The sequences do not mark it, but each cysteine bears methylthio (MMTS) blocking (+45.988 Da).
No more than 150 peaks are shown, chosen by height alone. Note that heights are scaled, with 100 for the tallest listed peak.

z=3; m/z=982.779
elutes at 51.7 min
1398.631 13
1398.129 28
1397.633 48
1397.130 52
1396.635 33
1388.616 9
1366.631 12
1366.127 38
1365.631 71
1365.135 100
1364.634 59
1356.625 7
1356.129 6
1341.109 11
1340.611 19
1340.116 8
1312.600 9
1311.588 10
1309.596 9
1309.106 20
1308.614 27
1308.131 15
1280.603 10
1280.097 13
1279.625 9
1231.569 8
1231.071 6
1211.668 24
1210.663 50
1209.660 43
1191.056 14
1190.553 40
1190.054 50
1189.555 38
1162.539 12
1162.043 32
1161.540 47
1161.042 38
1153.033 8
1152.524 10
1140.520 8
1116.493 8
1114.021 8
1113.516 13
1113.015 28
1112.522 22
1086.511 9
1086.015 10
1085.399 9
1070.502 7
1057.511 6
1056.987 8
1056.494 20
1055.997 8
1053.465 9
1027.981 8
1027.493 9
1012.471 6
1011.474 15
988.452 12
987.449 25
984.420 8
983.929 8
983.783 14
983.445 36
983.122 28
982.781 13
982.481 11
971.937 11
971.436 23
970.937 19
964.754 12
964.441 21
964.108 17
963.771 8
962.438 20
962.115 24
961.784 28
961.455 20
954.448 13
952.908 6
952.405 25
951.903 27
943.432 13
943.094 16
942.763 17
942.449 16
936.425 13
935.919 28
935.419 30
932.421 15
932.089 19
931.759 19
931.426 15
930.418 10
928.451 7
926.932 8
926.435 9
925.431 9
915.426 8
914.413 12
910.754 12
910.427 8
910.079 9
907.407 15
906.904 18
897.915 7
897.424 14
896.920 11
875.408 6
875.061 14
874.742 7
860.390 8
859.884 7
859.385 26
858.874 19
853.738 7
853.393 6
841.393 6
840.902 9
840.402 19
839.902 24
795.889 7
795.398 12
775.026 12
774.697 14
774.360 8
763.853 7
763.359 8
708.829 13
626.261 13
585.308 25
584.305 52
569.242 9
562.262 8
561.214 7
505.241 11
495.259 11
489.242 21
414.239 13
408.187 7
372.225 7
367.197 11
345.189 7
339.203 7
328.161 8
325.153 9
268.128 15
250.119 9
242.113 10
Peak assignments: 345.189 is y3 | 489.242 is y5 | 859.385 is y9 | 930.418 is y10 | 987.449 is y11 | 1116.493 is y12 | 708.829 is y15²⁺ | 906.904 is y19²⁺ | 935.419 is y20²⁺ | 970.937 is y21²⁺ | 1027.493 is y22²⁺ | 1055.997 is y23²⁺ | 1112.522 is y24²⁺ | 1161.042 is y25²⁺ | 1189.555 is y26²⁺ | 1311.588 is y28²⁺ | 1340.116 is y29²⁺ | 1396.635 is y30²⁺ | 931.426 is y30³⁺ | 963.771 is y31³⁺ | 268.128 is b3 | 325.153 is b4 | 569.242 is b6 | 626.261 is b7 | 328.161 is y3-NH3 | 841.393 is y9-H2O | 1152.524 is y25-NH3²⁺ | 1364.634 is y30-CH4SO²⁺ | 250.119 is b3-H2O | 505.241 is b6-CH4SO | 562.262 is b7-CH4SO | 961.455 is precursor-CH4SO³⁺ | 982.781 is precursor³⁺ | 242.113 is int. GAP[Oxidation] | 339.203 is int. LAGP | 860.390 is y9 13C | 907.407 is y19²⁺ 13C | 931.759 is y30³⁺ 13C | 932.089 is y30³⁺ 13C2 | 932.421 is y30³⁺ 13C3 | 935.919 is y20²⁺ 13C | 936.425 is y20²⁺ 13C2 | 961.784 is precursor-CH4SO³⁺ 13C | 962.115 is precursor-CH4SO³⁺ 13C2 | 964.108 is y31³⁺ 13C | 964.441 is y31³⁺ 13C2 | 971.436 is y21²⁺ 13C | 971.937 is y21²⁺ 13C2 | 983.122 is precursor³⁺ 13C | 988.452 is y11 13C | 1056.494 is y23²⁺ 13C | 1056.987 is y23²⁺ 13C2 | 1113.015 is y24²⁺ 13C | 1113.516 is y24²⁺ 13C2 | 1114.021 is y24²⁺ 13C3 | 1153.033 is y25-NH3²⁺ 13C | 1161.540 is y25²⁺ 13C | 1162.043 is y25²⁺ 13C2 | 1162.539 is y25²⁺ 13C3 | 1190.054 is y26²⁺ 13C | 1190.553 is y26²⁺ 13C2 | 1191.056 is y26²⁺ 13C3 | 1340.611 is y29²⁺ 13C | 1341.109 is y29²⁺ 13C2 | 1365.135 is y30-CH4SO²⁺ 13C | 1365.631 is y30-CH4SO²⁺ 13C2 | 1366.127 is y30-CH4SO²⁺ 13C3 | 1397.130 is y30²⁺ 13C | 1397.633 is y30²⁺ 13C2 | 1398.129 is y30²⁺ 13C3
Best candidate: GPP[Oxidation]GPM[Oxidation]GPP[Oxidation]GLAGPP[Oxidation]GESGREGAP[Oxidation]GAEGSP[Oxidation]GR [low]; GPP[Oxidation]GP[Oxidation]MGPP[Oxidation]GLAGPP[Oxidation]GESGREGAP[Oxidation]GAEGSP[Oxidation]GR [very low]
The doubt is over which residue is modified.
Precursor neutral mass: 2945.315 Da

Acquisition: Source species: Homo sapiens. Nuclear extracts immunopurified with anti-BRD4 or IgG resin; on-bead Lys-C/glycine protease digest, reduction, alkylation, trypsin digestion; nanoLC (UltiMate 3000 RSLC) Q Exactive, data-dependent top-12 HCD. Experimental condition: material: nuclear extract of leukemia cells; treatment: IgG control pull-down; extract: BRD4 immunopurification, on-bead digest. The proteins were cleaved with trypsin. The spectra come from Q Exactive, and fragmentation was by HCD.